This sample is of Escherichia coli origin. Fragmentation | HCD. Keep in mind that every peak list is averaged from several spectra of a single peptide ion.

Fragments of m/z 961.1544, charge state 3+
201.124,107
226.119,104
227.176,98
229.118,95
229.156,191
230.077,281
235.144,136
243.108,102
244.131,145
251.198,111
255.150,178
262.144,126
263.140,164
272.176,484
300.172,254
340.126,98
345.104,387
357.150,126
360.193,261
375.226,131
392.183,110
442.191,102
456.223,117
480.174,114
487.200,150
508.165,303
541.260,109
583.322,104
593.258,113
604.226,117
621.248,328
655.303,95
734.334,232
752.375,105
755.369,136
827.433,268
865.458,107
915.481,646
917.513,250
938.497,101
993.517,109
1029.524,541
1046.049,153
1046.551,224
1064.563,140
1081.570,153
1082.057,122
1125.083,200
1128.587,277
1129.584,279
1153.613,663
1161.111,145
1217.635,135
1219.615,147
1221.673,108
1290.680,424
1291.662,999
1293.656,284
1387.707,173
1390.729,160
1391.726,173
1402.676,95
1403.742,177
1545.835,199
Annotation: 1153.613 y10+, 1290.680 y11+ +H, 938.497 y16++, 1046.049 y18++ +SQ, 1081.570 y19++ +A, 1125.083 y20++ +S, 1291.662 y23++ +FN(deam)A, 300.172 b2+ +WL, 993.517 y17-H2O++, 272.176 a2+, 1046.551 y18++ isotope, 1082.057 y19++ isotope
First choice: WLFN(deam)ASASQMEVLIHPQSVIHSMVR - fairly confident
Calculated mass: 2880.4415 Da
Intensity explained: 29%
Bond coverage: 7 of 24
Protein match: 1-deoxy-D-xylulose 5-phosphate reductoisomerase (dxr, P45568)
Organism: Escherichia coli
Residues the ladder does not order: W1-L2, F3-A5, S8-Q9, M10-I14, P16-R25